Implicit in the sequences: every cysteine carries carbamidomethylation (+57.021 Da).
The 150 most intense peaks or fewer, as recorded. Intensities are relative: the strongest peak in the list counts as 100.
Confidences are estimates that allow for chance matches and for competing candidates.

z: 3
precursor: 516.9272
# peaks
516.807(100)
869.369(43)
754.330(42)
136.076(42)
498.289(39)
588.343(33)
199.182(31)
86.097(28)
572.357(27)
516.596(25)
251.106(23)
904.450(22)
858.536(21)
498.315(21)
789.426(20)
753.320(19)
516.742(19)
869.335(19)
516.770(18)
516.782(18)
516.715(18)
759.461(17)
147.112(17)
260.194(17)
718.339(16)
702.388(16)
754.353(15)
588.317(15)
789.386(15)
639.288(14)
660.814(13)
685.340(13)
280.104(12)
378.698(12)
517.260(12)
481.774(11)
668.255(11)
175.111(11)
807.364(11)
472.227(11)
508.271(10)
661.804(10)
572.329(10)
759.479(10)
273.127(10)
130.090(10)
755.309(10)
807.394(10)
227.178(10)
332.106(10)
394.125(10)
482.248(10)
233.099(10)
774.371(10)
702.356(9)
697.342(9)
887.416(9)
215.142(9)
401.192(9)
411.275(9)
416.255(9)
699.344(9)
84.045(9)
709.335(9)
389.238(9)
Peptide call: ILTTSEDSNAQEIK
Conf.: 0.99
Lower-ranked matches: none close
Modified residues: none
Molecular formula: C64H109N17O27
Calculated monoisotopic mass: 1547.7679 Da
Precursor mass error: -5.2 ppm
Intensity explained: 26%
Backbone bonds with an ion: 8 of 13
Source protein: Lipid droplet-associated hydrolase (LDAH, Q9H6V9)
Taxon: Homo sapiens
Observed mass: 1547.760 Da
Fragment matches: y1 = 147.112, y2 = 260.194, y3 = 389.238, y5 = 588.343, y6 = 702.388, y8 = 904.450, y12²⁺ = 661.804, y13²⁺ = 718.339, b2 = 227.178, y6-NH3 = 685.340, y8-NH3 = 887.416, y13-H2O²⁺ = 709.335, b5-H2O = 498.289, a2 = 199.182, internal SED = 332.106, Imm-E-H2O = 84.045, Imm-L/I = 86.097

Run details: Source organism: Homo sapiens. Deep proteome profiling of a human induced pluripotent stem cell line by single-shot LC-MS/MS on a two-meter monolithic silica C18 capillary column without prefractionation. there are no experimental groups. Sample conditions: strain: 414C2 induced pluripotent stem cell line; material: cells. The digest was prepared with trypsin. Recorded on TripleTOF 5600.